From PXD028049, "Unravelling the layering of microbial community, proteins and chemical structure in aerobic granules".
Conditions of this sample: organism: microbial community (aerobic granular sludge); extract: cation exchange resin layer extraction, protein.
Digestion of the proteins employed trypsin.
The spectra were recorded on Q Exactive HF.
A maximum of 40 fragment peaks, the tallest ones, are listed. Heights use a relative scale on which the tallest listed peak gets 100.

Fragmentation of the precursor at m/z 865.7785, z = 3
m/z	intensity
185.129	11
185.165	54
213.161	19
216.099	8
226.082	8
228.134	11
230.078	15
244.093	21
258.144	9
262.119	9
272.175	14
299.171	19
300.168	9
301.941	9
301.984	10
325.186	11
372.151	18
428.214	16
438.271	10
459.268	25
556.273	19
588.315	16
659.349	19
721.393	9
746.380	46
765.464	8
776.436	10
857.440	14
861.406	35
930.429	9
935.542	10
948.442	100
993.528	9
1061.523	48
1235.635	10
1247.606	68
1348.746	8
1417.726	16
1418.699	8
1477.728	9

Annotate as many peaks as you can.
y(4) (459.268), y(5) (588.315), y(6) (659.349), y(7) (746.380), y(8) (861.406), y(9) (948.442), y(10) (1061.523), y(11) (1247.606), b(2) (185.129), b(3) (299.171), b(4) (428.214), b(5) (556.273), b(9) (993.528), b(12) (1235.635), y(9)-H2O (930.429), int(NE-CO) (216.099), int(NE-H2O) (226.082), int(IN) (228.134), int(NE) (244.093), int(PLN) (325.186), int(NEQ) (372.151), int(PLNL) (438.271)

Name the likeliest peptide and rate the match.
1. AINEQPLNLGQGIWLSDSAEGNLR (0.99)

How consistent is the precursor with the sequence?
The calculated m/z is 865.7769, so the error is +1.8 ppm.

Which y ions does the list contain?
y4, y5, y6, y7, y8, y9, y10 and y11.

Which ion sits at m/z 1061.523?
The m/z 1061.523 peak is y(10), meaning the last 10 residues (LSDSAEGNLR), charge 1+.

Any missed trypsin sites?
No missed sites.